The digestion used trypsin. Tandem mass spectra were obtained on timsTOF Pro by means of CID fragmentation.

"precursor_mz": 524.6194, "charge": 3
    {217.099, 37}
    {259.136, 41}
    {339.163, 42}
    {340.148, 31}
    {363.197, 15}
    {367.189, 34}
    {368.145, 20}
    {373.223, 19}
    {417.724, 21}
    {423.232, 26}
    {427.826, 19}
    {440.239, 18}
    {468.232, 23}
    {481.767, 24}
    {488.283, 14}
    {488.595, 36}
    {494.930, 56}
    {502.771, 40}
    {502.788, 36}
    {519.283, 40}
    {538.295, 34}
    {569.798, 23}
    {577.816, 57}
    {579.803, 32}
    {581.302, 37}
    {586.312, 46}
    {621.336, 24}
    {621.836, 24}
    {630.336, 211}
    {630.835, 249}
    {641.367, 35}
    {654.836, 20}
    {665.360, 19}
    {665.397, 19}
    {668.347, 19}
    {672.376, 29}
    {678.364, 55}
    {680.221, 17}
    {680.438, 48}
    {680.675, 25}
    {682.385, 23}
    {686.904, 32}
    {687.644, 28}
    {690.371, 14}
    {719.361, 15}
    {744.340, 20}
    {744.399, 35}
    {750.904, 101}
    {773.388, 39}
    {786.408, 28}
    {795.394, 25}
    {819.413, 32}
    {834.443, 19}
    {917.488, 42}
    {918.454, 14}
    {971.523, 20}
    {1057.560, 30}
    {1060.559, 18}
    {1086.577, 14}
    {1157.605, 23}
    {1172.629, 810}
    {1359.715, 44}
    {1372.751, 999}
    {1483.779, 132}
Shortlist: unassigned